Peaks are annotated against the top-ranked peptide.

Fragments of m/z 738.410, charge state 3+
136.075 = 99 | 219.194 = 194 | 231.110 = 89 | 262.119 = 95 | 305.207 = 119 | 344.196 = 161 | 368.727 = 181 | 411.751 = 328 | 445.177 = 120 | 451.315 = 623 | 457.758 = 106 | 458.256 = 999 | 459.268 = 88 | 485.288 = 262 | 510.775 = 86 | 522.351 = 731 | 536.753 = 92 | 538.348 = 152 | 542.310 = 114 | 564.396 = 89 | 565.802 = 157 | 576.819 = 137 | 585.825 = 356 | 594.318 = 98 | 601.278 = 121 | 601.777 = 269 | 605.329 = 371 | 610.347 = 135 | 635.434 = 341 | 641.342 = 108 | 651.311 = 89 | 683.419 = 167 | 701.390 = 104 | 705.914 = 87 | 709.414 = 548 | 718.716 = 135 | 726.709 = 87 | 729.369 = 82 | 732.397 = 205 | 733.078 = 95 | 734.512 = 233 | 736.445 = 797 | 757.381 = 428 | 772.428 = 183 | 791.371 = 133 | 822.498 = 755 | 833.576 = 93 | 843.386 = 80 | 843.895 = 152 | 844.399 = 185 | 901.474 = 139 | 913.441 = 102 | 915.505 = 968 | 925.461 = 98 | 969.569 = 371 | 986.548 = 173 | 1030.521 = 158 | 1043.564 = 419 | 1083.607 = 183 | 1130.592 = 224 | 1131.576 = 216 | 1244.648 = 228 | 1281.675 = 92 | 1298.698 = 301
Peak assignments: none made
First choice: no confident match
Neutral mass: 2212.208 Da

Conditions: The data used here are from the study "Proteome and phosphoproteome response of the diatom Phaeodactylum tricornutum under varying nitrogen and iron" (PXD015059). organism=Phaeodactylum tricornutum. Sample details: material: cells. Proteins were proteolysed with trypsin. Instrument | LTQ Orbitrap Velos.